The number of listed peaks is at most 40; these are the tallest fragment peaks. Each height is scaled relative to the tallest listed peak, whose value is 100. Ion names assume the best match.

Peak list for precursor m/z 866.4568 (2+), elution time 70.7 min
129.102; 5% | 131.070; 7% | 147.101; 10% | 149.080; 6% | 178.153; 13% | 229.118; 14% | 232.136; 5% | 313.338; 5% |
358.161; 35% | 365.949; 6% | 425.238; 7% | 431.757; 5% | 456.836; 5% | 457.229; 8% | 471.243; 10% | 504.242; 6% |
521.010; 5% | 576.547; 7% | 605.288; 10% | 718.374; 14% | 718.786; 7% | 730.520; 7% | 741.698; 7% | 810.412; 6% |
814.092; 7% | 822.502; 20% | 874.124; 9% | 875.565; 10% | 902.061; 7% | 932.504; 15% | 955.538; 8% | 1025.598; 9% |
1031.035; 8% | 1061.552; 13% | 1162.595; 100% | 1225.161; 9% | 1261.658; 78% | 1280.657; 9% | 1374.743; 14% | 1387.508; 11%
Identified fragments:
y4: 504.242
y5: 605.288
y6: 718.374
y8: 932.504
y9: 1061.552
y10: 1162.595
y11: 1261.658
y12: 1374.743
b2: 229.118
b3: 358.161
b4: 471.243
internal DEIV: 457.229
Candidates:
1. IDEIVTETLLTEAER: 0.99
Molecular formula: C74H126N18O29 | Calculated monoisotopic mass: 1730.8938 Da | Share of listed intensity explained: 59% | Backbone bonds with an ion: 9 of 14 | Species: Bos taurus | Measured neutral mass: 1730.899 Da

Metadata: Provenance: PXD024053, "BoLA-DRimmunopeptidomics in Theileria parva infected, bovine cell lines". Sample source (organism): Bos taurus. No digest: the peptides were measured without adding a protease.